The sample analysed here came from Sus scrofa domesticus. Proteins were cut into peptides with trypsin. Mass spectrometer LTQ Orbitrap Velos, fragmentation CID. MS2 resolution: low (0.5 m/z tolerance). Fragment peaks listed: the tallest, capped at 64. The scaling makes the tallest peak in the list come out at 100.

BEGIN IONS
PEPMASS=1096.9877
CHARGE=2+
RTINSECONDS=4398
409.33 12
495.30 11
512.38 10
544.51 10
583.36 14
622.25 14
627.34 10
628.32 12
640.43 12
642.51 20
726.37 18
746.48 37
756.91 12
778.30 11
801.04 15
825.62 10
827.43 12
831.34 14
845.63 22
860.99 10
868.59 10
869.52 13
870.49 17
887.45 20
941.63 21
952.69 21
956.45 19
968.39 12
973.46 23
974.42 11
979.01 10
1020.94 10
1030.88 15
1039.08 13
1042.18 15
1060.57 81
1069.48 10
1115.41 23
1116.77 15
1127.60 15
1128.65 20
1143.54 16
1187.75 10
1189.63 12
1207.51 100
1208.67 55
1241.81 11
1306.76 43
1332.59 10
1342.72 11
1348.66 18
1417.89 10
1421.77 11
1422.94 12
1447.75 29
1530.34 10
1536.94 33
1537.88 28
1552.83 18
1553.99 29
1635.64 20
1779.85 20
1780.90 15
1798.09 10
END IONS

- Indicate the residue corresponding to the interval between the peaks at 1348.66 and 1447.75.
  It works out to 99.09, which fits valine (V) (residue mass 99.07).

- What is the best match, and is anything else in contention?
    VNAEGSVDDVFSQVC(+57.02)THLDT (0.99)

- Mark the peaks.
  m/z 640.43: b7-NH3
m/z 746.48: y6
m/z 827.43: y7-H2O
m/z 845.63: y7
m/z 869.52: b9-H2O
m/z 870.49: b9-NH3
m/z 887.45: b9
m/z 956.45: y8-NH3
m/z 968.39: b10-H2O
m/z 973.46: y8
m/z 974.42: y8 iso1
m/z 1060.57: y9
m/z 1189.63: y10-H2O
m/z 1207.51: y10
m/z 1208.67: y10 iso1
m/z 1306.76: y11
m/z 1348.66: b13
m/z 1421.77: y12
m/z 1422.94: y12 iso1
m/z 1447.75: b14
m/z 1536.94: y13
m/z 1537.88: y13 iso1
m/z 1635.64: y14
m/z 1779.85: y16
m/z 1780.90: y16 iso1

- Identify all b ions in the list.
  b9, b13 and b14.

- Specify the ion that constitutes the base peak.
  The ion observed at m/z 1207.51 is y10. It represents the last 10 residues (FSQVCTHLDT), charge 1+.

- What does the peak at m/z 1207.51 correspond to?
  It is y10 at m/z 1207.51: the last 10 residues (FSQVCTHLDT), charge 1+.